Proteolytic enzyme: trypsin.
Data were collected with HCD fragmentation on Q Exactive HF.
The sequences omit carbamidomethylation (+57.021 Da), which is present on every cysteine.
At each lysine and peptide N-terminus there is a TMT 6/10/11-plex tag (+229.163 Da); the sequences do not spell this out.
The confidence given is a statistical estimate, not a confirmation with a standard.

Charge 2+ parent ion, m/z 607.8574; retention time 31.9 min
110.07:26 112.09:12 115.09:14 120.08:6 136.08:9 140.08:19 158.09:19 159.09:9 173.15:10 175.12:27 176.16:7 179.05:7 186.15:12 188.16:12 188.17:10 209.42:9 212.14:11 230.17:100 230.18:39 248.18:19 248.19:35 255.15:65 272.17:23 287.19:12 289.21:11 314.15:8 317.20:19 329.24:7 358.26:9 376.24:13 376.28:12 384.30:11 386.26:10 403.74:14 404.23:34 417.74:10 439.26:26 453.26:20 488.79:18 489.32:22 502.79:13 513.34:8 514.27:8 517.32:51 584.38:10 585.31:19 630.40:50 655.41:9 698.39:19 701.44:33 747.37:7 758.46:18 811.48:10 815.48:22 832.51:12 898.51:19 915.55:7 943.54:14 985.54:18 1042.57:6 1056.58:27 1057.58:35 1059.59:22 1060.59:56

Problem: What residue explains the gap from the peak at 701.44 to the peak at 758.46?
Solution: The step is 57.02; glycine (G) has residue mass 57.02 and matches it.

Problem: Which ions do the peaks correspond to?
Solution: y1 (175.12), y2 (272.17), y5 (514.27), y6 (585.31), y7 (698.39), y8 (811.48), y9 (898.51), b1 (317.20), b2 (404.23), b3 (517.32), b4 (630.40), b5 (701.44), b6 (758.46), b7 (815.48), b8 (943.54), y1-NH3 (158.09), y2-NH3 (255.15), a1 (289.21), a2 (376.24), a3 (489.32), a8 (915.55), int(AGGQ) (314.15), imm. R-NH3 (112.09), whole tag (230.17)

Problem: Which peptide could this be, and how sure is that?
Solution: SSILAGGQPR
Match confidence: very high
Alternative assignments: none

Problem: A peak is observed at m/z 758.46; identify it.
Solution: mz=758.46; ion=b6; description=the first 6 residues (SSILAG), charge 1+

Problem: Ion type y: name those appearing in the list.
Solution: y1, y2, y5, y6, y7, y8 and y9.

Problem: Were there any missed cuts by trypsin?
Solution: No missed sites.

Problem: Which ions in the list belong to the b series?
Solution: b1, b2, b3, b4, b5, b6, b7 and b8.